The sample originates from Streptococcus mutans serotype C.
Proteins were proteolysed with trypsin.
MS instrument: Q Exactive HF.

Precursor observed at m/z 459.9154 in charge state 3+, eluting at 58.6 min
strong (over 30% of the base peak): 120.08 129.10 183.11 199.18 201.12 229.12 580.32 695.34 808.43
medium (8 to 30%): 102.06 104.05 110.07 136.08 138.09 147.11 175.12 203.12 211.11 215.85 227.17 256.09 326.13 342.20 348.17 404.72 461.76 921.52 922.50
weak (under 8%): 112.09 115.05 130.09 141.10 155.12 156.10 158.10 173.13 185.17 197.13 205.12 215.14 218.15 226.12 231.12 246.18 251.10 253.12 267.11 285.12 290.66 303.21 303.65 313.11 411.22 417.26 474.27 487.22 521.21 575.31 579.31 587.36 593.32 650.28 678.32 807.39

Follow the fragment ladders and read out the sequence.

Taking the precursor at m/z 459.9154 with its charge of 3+, we get a neutral mass of 1376.724 Da.

y ions, from the C-terminus, starting at water plus a proton (19.018):
y1 175.12: +156.10 = R
y2 303.21: +128.09 = K
y3 417.26: +114.05 = N
y4 580.32: +163.06 = Y
y5 695.34: +115.02 = D
y6 808.43: +113.09 = L/I
y7 921.52: +113.09 = L/I
Subtract the last y ion from the whole peptide (MH+): 456.21 = residues left unassigned

Combined: {456.21}LLDYNKR. These steps give only the mass of each gap. L is written for L/I.

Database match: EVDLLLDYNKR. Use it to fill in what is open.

456.21 Da is EVDL, whose residues add up to 456.222.
Total: 1376.730 Da calculated, 1376.724 Da from the precursor.

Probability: 99%
Peak annotations:
mz,ion
102.06,a1
112.09,immonium R-17
136.08,immonium Y
175.12,y1
199.18,int LL-28
201.12,a2
211.11,b2-18
227.17,int LL
229.12,b2
290.66,y4(2+)
303.21,y2
326.13,b3-18
342.20,int DLL
348.17,y5(2+)
404.72,y6(2+)
417.26,y3
575.31,y9(2+)
580.32,y4
593.32,b10-18(2+)
678.32,y5-17
695.34,y5
808.43,y6
921.52,y7